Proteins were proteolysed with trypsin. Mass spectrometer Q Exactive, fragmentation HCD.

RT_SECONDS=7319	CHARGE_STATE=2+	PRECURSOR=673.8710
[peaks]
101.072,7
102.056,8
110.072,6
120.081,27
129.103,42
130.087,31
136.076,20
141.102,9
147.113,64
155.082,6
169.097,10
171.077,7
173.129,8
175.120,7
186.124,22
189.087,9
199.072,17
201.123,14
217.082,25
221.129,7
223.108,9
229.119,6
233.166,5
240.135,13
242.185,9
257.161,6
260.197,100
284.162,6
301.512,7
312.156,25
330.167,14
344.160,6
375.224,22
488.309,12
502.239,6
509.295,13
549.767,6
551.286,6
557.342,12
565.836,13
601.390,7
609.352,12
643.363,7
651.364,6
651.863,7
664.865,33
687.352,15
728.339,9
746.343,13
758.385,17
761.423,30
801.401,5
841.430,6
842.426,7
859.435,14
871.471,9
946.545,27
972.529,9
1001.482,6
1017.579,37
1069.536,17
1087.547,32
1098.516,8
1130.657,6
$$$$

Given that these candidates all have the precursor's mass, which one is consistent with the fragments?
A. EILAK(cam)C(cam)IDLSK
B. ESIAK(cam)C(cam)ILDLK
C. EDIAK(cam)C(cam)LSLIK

Answer: B

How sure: strong
Ions assigned: 102.056 is a1 | 129.103 is y1-H2O | 130.087 is y1-NH3 | 147.113 is y1 | 173.129 is internal-SI-CO | 189.087 is a2 | 199.072 is b2-H2O | 201.123 is internal-SI | 217.082 is b2 | 229.119 is internal-LD | 242.185 is y2-H2O | 257.161 is internal-AK(cam) | 260.197 is y2 | 312.156 is b3-H2O | 330.167 is b3 | 375.224 is y3 | 488.309 is y4 | 509.295 is y8²⁺ | 565.836 is y9²⁺ | 601.390 is y5 | 609.352 is y10²⁺ | 664.865 is prec-H2O²⁺ | 728.339 is b6-H2O | 746.343 is b6 | 761.423 is y6 | 841.430 is b7-H2O | 859.435 is b7 | 946.545 is y7 | 972.529 is b8 | 1017.579 is y8 | 1069.536 is b9-H2O | 1087.547 is b9 | 1130.657 is y9